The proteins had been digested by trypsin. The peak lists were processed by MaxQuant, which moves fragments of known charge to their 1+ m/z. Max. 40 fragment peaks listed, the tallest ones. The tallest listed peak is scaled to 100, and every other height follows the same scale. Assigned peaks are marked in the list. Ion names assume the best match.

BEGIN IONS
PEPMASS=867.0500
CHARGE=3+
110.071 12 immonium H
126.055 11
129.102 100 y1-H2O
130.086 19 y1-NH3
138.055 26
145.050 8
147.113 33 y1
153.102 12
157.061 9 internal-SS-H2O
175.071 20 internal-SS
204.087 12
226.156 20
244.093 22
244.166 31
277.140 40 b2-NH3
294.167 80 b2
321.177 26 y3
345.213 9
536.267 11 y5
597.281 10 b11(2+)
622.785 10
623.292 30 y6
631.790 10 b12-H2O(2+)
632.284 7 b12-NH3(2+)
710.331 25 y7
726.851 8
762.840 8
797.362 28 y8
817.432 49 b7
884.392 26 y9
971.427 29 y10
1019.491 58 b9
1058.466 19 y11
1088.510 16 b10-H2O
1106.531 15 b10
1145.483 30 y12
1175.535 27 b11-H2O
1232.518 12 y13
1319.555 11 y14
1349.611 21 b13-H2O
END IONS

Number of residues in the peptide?
26 amino acid residues.

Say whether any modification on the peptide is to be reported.
No, there is none to report.

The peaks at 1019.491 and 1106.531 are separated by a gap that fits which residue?
Observed difference: 87.040. Matching residue: serine (S). Residue mass: 87.032.

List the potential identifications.
1) HRPPTIDSDSSSSSSSSSSSSSQSSK - 0.99